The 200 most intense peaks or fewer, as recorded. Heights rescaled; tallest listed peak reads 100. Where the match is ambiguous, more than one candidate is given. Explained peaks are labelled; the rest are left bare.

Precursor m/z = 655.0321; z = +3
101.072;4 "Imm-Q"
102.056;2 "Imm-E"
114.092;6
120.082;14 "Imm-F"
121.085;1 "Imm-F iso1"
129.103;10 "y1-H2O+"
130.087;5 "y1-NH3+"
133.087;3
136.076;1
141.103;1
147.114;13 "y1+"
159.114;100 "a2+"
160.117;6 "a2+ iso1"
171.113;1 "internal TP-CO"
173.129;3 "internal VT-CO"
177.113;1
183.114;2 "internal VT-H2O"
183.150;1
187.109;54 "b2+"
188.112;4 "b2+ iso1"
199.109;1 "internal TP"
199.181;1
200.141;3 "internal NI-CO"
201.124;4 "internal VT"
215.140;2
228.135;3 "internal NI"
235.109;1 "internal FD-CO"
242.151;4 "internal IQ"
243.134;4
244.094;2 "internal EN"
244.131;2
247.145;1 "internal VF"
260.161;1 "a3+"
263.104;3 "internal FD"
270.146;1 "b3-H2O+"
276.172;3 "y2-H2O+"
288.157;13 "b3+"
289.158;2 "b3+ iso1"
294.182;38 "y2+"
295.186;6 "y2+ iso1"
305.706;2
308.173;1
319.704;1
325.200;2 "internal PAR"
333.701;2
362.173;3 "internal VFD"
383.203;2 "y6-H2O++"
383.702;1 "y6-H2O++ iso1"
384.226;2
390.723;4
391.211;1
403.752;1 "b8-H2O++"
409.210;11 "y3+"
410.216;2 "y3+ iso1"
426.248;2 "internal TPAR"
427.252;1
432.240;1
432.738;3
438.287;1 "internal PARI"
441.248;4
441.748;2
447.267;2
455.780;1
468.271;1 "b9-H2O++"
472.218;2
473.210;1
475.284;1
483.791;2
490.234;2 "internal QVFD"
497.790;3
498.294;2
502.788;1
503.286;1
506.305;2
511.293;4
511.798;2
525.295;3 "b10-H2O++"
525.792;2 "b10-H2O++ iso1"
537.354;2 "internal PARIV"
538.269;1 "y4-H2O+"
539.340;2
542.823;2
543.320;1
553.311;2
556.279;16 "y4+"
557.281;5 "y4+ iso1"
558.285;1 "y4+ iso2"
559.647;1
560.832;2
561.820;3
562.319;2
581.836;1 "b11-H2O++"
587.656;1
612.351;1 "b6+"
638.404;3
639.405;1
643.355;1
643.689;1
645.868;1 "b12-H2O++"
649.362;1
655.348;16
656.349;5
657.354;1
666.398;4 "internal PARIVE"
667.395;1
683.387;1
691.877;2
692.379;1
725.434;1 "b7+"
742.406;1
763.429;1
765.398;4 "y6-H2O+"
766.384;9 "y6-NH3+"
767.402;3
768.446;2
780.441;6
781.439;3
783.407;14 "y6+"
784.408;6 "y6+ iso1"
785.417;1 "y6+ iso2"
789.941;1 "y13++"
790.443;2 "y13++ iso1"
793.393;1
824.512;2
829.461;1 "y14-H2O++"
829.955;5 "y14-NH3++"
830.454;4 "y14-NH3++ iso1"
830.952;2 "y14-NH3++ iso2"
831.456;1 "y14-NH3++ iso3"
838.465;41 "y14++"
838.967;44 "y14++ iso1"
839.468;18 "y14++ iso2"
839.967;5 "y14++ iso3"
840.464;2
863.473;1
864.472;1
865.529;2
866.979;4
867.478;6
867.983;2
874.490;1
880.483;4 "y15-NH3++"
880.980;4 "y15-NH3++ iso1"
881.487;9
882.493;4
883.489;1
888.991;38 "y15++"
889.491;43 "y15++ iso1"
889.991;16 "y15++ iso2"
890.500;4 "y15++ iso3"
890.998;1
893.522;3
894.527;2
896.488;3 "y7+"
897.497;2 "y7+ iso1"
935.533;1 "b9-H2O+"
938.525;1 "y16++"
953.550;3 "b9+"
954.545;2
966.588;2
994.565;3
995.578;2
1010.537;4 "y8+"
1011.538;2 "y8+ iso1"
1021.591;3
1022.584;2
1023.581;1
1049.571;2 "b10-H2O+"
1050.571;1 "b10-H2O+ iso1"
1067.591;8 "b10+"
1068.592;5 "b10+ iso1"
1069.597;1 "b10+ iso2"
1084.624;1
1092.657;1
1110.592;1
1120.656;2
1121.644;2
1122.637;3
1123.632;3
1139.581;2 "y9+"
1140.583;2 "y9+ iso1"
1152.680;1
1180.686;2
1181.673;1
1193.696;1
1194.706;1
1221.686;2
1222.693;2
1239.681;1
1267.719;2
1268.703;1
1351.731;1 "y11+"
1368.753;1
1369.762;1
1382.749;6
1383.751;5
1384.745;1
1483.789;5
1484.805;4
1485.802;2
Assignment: SVTPARIVENIQVFDFK
Chance of being right: 99%
Calculated mass: 1962.0575 Da
Precursor error: +8.7 ppm
Share of listed intensity explained: 74%
Bonds covered: 14 of 16
Precursor neutral mass: 1962.074 Da

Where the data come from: The sample derives from Homo sapiens. Sample conditions: method: Q Exactive, LC-MS/MS. Digested with trypsin. Peptide fragmentation: HCD.